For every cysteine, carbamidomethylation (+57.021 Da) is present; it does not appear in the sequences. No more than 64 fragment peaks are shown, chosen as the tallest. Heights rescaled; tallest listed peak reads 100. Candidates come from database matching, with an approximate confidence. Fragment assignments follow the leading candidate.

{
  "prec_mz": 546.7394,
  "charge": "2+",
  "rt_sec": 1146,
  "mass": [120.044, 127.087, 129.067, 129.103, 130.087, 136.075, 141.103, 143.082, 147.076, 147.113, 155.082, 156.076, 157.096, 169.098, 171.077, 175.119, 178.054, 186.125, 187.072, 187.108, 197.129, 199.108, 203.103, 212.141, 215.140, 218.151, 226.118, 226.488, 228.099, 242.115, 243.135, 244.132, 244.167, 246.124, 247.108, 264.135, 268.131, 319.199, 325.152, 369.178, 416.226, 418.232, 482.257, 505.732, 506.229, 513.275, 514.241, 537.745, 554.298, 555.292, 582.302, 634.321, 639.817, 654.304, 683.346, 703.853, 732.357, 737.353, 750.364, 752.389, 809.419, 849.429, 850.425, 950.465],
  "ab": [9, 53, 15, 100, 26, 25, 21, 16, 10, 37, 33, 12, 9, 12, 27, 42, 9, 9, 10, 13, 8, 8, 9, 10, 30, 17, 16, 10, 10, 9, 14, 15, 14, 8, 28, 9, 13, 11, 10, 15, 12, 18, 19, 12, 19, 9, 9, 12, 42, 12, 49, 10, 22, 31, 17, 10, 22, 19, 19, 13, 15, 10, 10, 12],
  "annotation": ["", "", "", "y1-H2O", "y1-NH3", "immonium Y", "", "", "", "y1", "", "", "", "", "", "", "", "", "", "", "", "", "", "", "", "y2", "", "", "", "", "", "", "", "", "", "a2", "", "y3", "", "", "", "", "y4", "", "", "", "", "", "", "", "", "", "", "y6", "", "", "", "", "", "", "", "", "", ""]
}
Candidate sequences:
  QYM(ox)GDYTAK [90%]
Molecular formula: C47H69N11O17S; Calculated mass: 1091.4594 Da; Mass error: +4.5 ppm; Matched intensity: 23%; Bonds covered: 5 of 8; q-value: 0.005; Stretches of unproven order: Q1-M3, G4-D5

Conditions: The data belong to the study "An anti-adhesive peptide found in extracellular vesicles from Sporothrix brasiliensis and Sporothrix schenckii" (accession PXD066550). The sample derives from Sporothrix sp. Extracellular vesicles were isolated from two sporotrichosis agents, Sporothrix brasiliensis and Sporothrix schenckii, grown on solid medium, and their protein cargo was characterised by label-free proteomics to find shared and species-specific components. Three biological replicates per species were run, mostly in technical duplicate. EVs lyophilized, bead-lysed in 8 M urea, reduced (DTT), alkylated (iodoacetamide), trypsin-digested, stage-tip desalted; nanoLC C18 90-min gradient on Orbitrap Exploris 480, DDA with HCD. The digest was prepared with trypsin. Instrument = Orbitrap Exploris 480; fragmentation = HCD.